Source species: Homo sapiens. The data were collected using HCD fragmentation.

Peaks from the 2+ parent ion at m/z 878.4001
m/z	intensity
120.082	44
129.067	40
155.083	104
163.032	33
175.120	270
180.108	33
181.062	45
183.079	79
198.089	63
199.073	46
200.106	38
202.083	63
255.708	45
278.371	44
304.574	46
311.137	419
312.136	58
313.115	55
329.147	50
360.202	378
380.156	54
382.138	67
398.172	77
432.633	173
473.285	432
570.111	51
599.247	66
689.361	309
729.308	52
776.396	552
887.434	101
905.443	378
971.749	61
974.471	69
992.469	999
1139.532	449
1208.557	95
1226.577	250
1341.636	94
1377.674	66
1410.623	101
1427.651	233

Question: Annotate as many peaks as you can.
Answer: 175.120 y1+ +R, 360.202 y3+ +GQ, 473.285 y4+ +L, 689.361 y6+ +SE, 776.396 y7+ +S, 905.443 y8+ +E, 992.469 y9+ +S, 1139.532 y10+ +F, 1226.577 y11+ +S, 1427.651 y13+ +SN, 329.147 b3+ +EAQ, 887.434 y8-H2O+, 974.471 y9-H2O+, 1208.557 y11-H2O+, 1410.623 y13-NH3+, 183.079 b2-H2O+, 311.137 b3-H2O+, 398.172 b4-H2O+, 599.247 b6-H2O+, 200.106 int(AQ), 202.083 int(SN), 120.082 imm(F)

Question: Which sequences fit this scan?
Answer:
#1 EAQSNSFSESSELGQR	0.99

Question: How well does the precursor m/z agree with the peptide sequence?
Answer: The theoretical m/z is 878.3926, which gives an error of +8.5 ppm.